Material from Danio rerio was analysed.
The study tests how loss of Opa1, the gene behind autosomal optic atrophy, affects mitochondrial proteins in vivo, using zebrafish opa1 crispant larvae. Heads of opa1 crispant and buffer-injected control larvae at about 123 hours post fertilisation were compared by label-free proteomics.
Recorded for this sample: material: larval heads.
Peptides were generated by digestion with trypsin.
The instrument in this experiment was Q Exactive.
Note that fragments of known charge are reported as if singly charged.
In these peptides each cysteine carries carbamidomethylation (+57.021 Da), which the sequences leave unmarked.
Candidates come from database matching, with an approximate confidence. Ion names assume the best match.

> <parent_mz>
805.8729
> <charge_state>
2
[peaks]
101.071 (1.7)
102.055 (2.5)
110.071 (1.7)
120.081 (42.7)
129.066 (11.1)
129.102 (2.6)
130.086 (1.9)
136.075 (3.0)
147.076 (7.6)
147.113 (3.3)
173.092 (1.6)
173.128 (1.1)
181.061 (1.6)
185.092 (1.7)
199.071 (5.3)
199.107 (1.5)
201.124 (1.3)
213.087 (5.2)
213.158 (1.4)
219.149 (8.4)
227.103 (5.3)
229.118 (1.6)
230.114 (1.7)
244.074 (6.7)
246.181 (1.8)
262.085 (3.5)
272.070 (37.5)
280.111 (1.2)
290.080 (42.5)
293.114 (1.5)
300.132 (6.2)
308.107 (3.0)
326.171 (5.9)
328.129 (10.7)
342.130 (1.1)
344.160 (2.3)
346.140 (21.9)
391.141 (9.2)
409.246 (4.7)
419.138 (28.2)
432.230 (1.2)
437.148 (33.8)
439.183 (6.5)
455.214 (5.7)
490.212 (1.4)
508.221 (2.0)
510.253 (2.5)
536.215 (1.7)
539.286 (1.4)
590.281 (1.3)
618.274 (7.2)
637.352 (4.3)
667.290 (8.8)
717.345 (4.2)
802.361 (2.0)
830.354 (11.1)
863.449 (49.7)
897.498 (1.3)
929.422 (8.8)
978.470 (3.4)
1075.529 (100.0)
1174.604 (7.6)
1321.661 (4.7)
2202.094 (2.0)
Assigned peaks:
| m/z | ion |
|---|---|
| 147.11 | y1 |
| 246.18 | y2 |
| 409.25 | y3 |
| 637.35 | y5 |
| 863.45 | y7 |
| 432.23 | y7++ |
| 978.47 | y8 |
| 1075.53 | y9 |
| 1174.60 | y10 |
| 1321.66 | y11 |
| 290.08 | b2 |
| 437.15 | b3 |
| 536.22 | b4 |
| 129.10 | y1-H2O |
| 130.09 | y1-NH3 |
| 272.07 | b2-H2O |
| 419.14 | b3-H2O |
| 102.06 | a1 |
| 262.09 | a2 |
| 508.22 | a4 |
| 185.09 | internal PD-CO |
| 199.11 | internal PE-CO |
| 201.12 | internal EV-CO |
| 213.09 | internal PD |
| 227.10 | internal PE |
| 229.12 | internal EV |
| 280.11 | internal CF-CO |
| 293.11 | internal EY |
| 308.11 | internal CF |
| 326.17 | internal PEV |
| 342.13 | internal DPE |
| 439.18 | internal PDPE |
| 455.21 | internal PEVE |
| 618.27 | internal PEVEY |
| 667.29 | internal PDPEVE |
| 717.35 | internal PEVEYV |
| 120.08 | immonium F |
| 136.08 | immonium Y |
Candidate: ECFVPDPEVEYVK
How sure: 0.99
PTMs: only the fixed ones
Molecular formula: C73H107N15O24S
Theoretical neutral mass: 1609.7334 Da
Precursor error: -1.3 ppm
Matched intensity: 77%
Bonds covered: 9 of 12
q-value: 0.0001